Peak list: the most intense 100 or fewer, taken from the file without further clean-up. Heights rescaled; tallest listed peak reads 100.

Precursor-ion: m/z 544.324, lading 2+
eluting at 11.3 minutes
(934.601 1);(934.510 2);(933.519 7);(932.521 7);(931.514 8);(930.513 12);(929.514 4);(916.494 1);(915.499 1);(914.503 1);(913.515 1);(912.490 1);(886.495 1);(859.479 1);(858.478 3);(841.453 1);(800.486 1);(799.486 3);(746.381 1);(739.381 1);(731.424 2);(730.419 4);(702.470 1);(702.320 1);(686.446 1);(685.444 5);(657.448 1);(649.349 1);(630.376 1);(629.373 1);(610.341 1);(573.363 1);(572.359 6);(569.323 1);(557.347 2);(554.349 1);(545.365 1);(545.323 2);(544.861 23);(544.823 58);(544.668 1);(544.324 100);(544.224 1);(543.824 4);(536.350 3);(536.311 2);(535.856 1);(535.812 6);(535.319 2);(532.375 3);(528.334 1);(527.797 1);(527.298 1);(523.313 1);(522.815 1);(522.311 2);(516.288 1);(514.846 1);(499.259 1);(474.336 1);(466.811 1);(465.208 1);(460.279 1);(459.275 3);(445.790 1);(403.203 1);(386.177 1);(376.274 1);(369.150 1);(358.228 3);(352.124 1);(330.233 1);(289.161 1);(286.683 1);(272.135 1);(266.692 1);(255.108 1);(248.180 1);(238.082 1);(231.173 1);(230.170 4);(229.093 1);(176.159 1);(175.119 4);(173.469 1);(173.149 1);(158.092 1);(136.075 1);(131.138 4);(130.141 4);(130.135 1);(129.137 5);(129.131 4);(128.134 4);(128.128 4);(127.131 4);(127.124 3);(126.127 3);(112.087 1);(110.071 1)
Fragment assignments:
* 544.324 = p++
* 544.823 = p++ isotope
* 572.359 = b3
* 535.812 = p-NH3++
* 129.137 = reporter
* 685.444 = b4
* 130.141 = reporter
* 131.138 = reporter
* 230.170 = cleaved tag
* 128.128 = reporter
* 128.134 = reporter
* 129.131 = reporter
* 175.119 = y1
* 730.419 = y6
* 127.131 = reporter
* 127.124 = reporter
* 126.127 = reporter
* 799.486 = b5
* 358.228 = b1
* 459.275 = b2
* 536.311 = p-NH3++ isotope
* 535.319 = p-H2O++
* 545.323 = p++ 2nd isotope
* 731.424 = y6 isotope
* 272.135 = y2-NH3
* 629.373 = y5
* 330.233 = a1
* 573.363 = b3 isotope
* 386.177 = y3-NH3
* 686.446 = b4 isotope
* 800.486 = b5 isotope
* 516.288 = y4
* 158.092 = y1-NH3
* 112.087 = imm R-NH3
* 554.349 = b3-H2O
* 403.203 = y3
* 460.279 = b2 isotope
* 630.376 = y5 isotope
* 289.161 = y2
* 499.259 = y4-NH3
* 657.448 = a4
* 229.093 = int NN
* 130.135 = reporter
* 231.173 = cleaved tag isotope
Proposed peptides:
1. [TMT6plex]-QTLINNR (0.99)
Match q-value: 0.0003
Taxon: Chaetomium thermophilum
Residues the ladder does not order: none

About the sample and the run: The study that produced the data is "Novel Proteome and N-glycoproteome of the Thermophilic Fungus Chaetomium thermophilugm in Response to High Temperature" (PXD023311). In terms of species, the sample is from Thermochaetoides thermophila. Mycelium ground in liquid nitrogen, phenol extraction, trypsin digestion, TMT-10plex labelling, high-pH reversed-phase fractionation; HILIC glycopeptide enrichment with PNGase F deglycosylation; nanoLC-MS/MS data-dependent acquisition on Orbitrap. The sample: strain: CGMCC 3.17990; material: mycelium; medium: CCM medium; time: 3 days growth; temperature: 30, 50 and 55 °C mixed in one TMT set; fraction: 1. The digesting enzyme was trypsin. Spectra from Q Exactive Plus, fragmentation method HCD.